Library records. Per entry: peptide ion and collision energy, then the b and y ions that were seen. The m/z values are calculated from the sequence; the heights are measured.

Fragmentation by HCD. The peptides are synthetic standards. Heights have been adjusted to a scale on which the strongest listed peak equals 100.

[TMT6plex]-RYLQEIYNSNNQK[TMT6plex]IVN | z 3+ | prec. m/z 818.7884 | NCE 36
[133.061,11%][y1] [193.639,3%][b1^2] [232.129,7%][y2] [275.171,1%][b2^2] [331.713,3%][b3^2]
[386.271,7%][b1] [395.742,10%][b4^2] [460.264,100%][b5^2] [516.806,45%][b6^2] [549.335,2%][b2]
[598.337,32%][b7^2] [655.359,37%][b8^2] [662.419,4%][b3] [698.875,11%][b9^2] [702.471,12%][y4]
[755.896,13%][b10^2] [790.477,4%][b4] [812.918,8%][b11^2] [830.530,5%][y5] [876.947,6%][b12^2]
[919.520,21%][b5] [944.573,5%][y6] [1032.604,11%][b6] [1055.576,5%][b13^2] [1058.616,2%][y7]
[1112.118,1%][b14^2] [1145.648,3%][y8] [1195.667,5%][b7] [1259.691,2%][y9] [1309.710,3%][b8]

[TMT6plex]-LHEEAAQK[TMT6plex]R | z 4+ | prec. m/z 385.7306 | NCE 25
[175.119,23%][y1] [240.660,55%][b2^2] [266.692,4%][y2^2] [305.182,29%][b3^2] [330.721,11%][y3^2]
[343.254,42%][b1] [366.240,23%][y4^2] [369.703,29%][b4^2] [399.889,7%][y8^3] [401.758,65%][y5^2]
[405.221,12%][b5^2] [440.740,6%][b6^2] [455.935,7%][b8^3] [466.280,100%][y6^2] [480.313,55%][b2]
[530.801,99%][y7^2] [599.331,4%][y8^2] [609.356,3%][b3]

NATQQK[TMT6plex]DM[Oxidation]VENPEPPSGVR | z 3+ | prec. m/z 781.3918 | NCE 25
[175.119,5%][y1] [186.087,8%][b2] [287.135,5%][b3] [306.677,27%][y6^2] [419.725,25%][y8^2]
[450.759,6%][b6^2] [476.746,4%][y9^2] [515.294,5%][y5] [543.252,3%][b5] [581.790,14%][b8^2]
[590.801,5%][y11^2] [612.346,92%][y6] [631.324,26%][b9^2] [695.845,28%][b10^2] [741.389,11%][y7]
[752.867,44%][b11^2] [838.442,100%][y8] [865.914,15%][b13^2] [900.462,20%][y14^2] [952.485,35%][y9]
[964.491,12%][y15^2] [1015.537,6%][b7] [1028.520,8%][y16^2] [1079.044,7%][y17^2] [1081.527,32%][y10]
[1180.596,9%][y11] [1390.683,4%][b10]

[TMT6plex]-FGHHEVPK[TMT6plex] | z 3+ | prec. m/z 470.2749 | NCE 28
[237.168,4%][y2^2] [286.163,1%][b3^2] [354.693,24%][b4^2] [376.276,9%][y1] [419.214,96%][b5^2]
[434.260,3%][b2] [468.748,54%][b6^2] [473.328,100%][y2] [571.319,35%][b3] [572.397,18%][y3]
[701.440,11%][y4] [708.378,2%][b4] [837.421,1%][b5] [936.489,1%][b6]

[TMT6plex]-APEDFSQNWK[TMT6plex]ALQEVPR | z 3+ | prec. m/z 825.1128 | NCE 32
[175.119,45%][y1] [272.172,42%][y2] [301.207,100%][b1] [371.240,30%][y3] [500.283,9%][y4]
[527.303,12%][b3] [585.364,3%][y8^2] [628.341,9%][y5] [642.330,64%][b4] [678.404,9%][y9^2]
[735.425,6%][y10^2] [741.425,18%][y6] [789.398,18%][b5] [799.454,9%][y11^2] [812.462,27%][y7]
[831.438,12%][b10^2] [842.970,6%][y12^2] [866.957,15%][b11^2] [876.430,12%][b6] [923.499,6%][b12^2]
[974.018,9%][y14^2] [987.528,6%][b13^2] [1004.489,12%][b7] [1038.539,9%][y15^2] [1052.049,12%][b14^2]
[1087.066,33%][y16^2] [1101.583,6%][b15^2] [1118.532,9%][b8] [1150.110,9%][b16^2] [1169.720,12%][y8]
[1304.611,6%][b9] [1355.800,6%][y9] [1469.843,6%][y10]

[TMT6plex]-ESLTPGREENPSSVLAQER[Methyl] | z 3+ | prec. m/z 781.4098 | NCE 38
[189.135,100%][y1] [318.177,4%][y2] [359.213,37%][b1] [446.245,25%][b2] [485.780,20%][b7^2]
[500.775,5%][y9^2] [517.273,21%][y4] [550.301,12%][b8^2] [559.329,31%][b3] [614.822,33%][b9^2]
[630.357,25%][y5] [660.377,84%][b4] [671.844,41%][b10^2] [720.370,4%][b11^2] [729.425,13%][y6]
[763.886,15%][b12^2] [764.889,5%][y13^2] [793.400,13%][y14^2] [807.402,51%][b13^2] [814.451,5%][b6]
[816.457,23%][y7] [841.926,31%][y15^2] [856.936,41%][b14^2] [892.450,9%][y16^2] [903.489,14%][y8]
[913.478,33%][b15^2] [948.997,33%][b16^2] [992.508,31%][y18^2] [1000.542,57%][y9] [1013.026,12%][b17^2]
[1077.547,15%][b18^2] [1114.585,21%][y10] [1243.628,6%][y11] [1342.680,3%][b10] [1372.670,10%][y12]